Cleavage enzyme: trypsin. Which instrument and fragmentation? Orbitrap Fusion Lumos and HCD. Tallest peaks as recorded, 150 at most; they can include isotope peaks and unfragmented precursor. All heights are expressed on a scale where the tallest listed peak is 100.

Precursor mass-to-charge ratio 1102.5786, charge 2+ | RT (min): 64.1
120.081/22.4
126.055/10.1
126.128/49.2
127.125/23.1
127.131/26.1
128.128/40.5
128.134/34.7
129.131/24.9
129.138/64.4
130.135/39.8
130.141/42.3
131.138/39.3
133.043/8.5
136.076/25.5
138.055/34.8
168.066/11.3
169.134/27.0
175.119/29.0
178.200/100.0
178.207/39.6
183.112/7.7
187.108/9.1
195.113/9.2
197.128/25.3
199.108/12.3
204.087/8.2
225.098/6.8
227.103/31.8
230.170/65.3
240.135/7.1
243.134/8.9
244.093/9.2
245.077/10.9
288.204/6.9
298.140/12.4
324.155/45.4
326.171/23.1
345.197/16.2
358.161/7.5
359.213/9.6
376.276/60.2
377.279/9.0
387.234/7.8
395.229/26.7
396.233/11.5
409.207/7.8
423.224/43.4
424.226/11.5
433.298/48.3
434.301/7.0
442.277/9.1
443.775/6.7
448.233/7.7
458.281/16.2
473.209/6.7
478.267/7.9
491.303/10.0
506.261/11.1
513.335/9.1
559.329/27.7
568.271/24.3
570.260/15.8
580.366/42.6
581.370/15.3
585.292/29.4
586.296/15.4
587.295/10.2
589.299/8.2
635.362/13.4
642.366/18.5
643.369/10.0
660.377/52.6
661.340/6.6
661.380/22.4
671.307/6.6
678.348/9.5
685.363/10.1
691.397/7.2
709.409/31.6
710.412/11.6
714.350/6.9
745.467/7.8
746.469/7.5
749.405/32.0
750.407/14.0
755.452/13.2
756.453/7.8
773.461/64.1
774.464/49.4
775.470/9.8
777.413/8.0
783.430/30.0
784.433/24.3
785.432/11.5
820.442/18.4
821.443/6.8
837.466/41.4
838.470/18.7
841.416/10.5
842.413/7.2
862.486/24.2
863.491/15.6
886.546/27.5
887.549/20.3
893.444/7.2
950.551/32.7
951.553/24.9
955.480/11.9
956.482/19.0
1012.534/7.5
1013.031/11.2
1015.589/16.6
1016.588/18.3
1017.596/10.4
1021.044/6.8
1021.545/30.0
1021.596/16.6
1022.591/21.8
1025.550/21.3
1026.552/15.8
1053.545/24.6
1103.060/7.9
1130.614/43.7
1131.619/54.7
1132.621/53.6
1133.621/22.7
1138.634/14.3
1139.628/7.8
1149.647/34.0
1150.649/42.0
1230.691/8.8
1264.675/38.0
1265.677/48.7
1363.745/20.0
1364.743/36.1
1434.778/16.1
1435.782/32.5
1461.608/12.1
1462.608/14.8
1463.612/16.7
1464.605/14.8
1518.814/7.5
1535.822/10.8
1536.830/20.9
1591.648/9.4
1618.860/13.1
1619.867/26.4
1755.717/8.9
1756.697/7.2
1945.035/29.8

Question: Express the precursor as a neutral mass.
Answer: The m/z less the proton mass (1.00728), all multiplied by 2, is 2203.143 Da.

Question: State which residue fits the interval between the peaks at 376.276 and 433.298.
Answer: That is a gap of 57.022, so it matches glycine (G) (residue mass 57.021).

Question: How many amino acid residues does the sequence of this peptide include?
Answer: 18 amino acid residues.

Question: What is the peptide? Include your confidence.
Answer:
1. VPPEVM(ox)TAVDQALQEFGK(tmt): 99%

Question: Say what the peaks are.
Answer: 120.081: F immonium; 126.128: tag reporter; 127.125: tag reporter; 127.131: tag reporter; 128.128: tag reporter; 128.134: tag reporter; 129.131: tag reporter; 129.138: tag reporter; 130.135: tag reporter; 130.141: tag reporter; 131.138: tag reporter; 169.134: a2; 197.128: b2; 230.170: whole tag; 324.155: int. PPE; 326.171: int. PEV; 376.276: y1; 377.279: y1+i; 395.229: a4; 396.233: a4+i; 423.224: b4; 424.226: b4+i; 433.298: y2; 434.301: y2+i; 473.209: int. PEVM(ox); 570.260: int. PPEVM(ox); 580.366: y3; 581.370: y3+i; 671.307: int. PPEVM(ox)T; 691.397: y4-18; 709.409: y4; 710.412: y4+i; 777.413: b8-64; 820.442: y5-17; 821.443: y5-17+i; 837.466: y5; 838.470: y5+i; 841.416: b8; 842.413: b8+i; 950.551: y6; 951.553: y6+i; 1021.596: y7; 1149.647: y8; 1150.649: y8+i; 1264.675: y9; 1265.677: y9+i; 1363.745: y10; 1434.778: y11; 1518.814: y12-17; 1535.822: y12; 1618.860: y13-64

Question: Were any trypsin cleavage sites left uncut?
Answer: There are none.

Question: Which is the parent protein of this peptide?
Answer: Peroxisomal 2,4-dienoyl-CoA reductase [(3E)-enoyl-CoA-producing] (Decr2, Q9WV68), residues 89 to 106.

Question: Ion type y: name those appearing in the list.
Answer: y1, y2, y3, y4, y5, y6, y7, y8, y9, y10, y11 and y12.